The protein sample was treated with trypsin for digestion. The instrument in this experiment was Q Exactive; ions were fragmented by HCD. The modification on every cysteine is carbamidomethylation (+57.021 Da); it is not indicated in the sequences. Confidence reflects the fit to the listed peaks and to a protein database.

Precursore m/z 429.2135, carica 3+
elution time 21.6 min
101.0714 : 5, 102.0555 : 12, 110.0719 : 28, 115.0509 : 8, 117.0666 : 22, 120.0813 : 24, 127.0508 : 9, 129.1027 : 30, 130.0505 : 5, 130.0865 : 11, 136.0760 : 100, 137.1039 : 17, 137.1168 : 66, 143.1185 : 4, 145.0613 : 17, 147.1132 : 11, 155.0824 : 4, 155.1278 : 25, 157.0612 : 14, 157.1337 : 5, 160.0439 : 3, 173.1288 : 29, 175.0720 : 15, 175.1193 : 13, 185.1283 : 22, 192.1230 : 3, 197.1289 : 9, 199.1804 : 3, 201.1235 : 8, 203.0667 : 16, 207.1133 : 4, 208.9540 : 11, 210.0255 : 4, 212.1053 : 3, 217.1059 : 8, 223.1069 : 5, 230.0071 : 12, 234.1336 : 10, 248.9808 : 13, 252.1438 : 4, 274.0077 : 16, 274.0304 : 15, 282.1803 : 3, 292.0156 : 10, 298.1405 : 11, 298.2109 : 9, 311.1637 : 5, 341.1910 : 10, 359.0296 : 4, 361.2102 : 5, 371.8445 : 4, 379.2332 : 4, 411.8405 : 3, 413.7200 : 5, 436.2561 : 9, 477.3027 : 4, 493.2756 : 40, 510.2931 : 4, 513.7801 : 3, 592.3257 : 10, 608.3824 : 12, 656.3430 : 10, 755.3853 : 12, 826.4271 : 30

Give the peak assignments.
{"155.1278": "y1", "341.1910": "y3", "477.3027": "y4", "592.3257": "y5", "755.3853": "y6", "826.4271": "y7", "413.7200": "y7++", "513.7801": "y9++", "145.0613": "b2", "137.1168": "y1-H2O", "127.0508": "b2-H2O", "117.0666": "a2", "102.0555": "imm E", "136.0760": "imm Y"}

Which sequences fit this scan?
GSDSIAYDK[Label:13C(6)15N(2)]GEK[Label:13C(6)15N(2)] [near certain]